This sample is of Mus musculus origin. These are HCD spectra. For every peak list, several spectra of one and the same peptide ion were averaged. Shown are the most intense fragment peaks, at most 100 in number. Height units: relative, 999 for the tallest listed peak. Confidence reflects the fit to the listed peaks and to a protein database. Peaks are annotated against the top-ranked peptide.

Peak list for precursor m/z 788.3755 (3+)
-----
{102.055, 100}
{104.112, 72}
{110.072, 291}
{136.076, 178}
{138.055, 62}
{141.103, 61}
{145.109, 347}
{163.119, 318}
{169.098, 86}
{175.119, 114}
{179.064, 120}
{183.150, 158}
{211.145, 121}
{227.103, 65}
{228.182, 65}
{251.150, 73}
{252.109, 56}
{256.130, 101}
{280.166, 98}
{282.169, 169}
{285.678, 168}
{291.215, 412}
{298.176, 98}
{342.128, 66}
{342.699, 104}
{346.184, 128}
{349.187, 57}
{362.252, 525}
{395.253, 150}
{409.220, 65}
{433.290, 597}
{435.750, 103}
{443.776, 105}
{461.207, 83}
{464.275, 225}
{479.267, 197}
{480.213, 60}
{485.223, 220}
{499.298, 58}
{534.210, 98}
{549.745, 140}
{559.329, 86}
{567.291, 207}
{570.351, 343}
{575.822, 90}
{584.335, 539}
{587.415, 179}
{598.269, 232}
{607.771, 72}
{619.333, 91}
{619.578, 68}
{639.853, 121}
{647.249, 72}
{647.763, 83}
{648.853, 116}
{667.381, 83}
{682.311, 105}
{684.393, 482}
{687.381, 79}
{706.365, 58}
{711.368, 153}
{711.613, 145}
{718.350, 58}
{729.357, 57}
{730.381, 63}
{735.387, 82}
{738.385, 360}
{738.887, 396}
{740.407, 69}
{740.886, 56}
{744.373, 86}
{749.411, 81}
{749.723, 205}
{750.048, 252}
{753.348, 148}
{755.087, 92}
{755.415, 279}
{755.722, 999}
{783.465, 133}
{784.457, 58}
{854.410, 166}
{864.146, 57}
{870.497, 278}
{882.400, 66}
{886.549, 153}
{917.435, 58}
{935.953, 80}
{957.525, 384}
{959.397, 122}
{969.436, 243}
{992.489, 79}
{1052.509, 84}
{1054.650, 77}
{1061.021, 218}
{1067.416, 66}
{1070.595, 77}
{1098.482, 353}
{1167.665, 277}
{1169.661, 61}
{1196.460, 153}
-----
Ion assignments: 291.215 = y1 | 362.252 = y2 | 433.290 = y3 | 570.351 = y4 | 285.678 = y4(2+) | 684.393 = y5 | 342.699 = y5(2+) | 783.465 = y6 | 870.497 = y7 | 435.750 = y7(2+) | 957.525 = y8 | 479.267 = y8(2+) | 1167.665 = y10 | 584.335 = y10(2+) | 648.853 = y11(2+) | 706.365 = y12(2+) | 282.169 = b1 | 395.253 = b2 | 1067.416 = b8 | 534.210 = b8(2+) | 1196.460 = b9 | 575.822 = y10-17(2+) | 639.853 = y11-18(2+) | 935.953 = y17-98(2+) | 992.489 = y18-98(2+) | 464.275 = b3-98 | 854.410 = b7-98 | 969.436 = b8-98 | 485.223 = b8-98(2+) | 1098.482 = b9-98 | 549.745 = b9-98(2+) | 598.269 = b10-98(2+) | 755.722 = prec-98(3+) | 183.150 = internal-PL-28 | 211.145 = internal-PL | 227.103 = internal-EP | 252.109 = internal-NH | 280.166 = internal-PLS-18 | 298.176 = internal-PLS | 342.128 = internal-DEP | 102.055 = E immonium | 110.072 = H immonium | 145.109 = whole tag | 784.457 = y6+i
Sequence: [+144.1021]-HLS[+79.9663]STSDDEPLSSVNHAAK[+144.1021] 0.45 or [+144.1021]-HLSS[+79.9663]TSDDEPLSSVNHAAK[+144.1021] 0.30 or [+144.1021]-HLSST[+79.9663]SDDEPLSSVNHAAK[+144.1021] 0.10 or [+144.1021]-HLSSTS[+79.9663]DDEPLSSVNHAAK[+144.1021] 0.10
The doubt is over which residue is modified.
Protein: Cap-specific mRNA (nucleoside-2'-O-)-methyltransferase 1 (Cmtr1, Q9DBC3) | Protein positions: 25-43 | Species: Mus musculus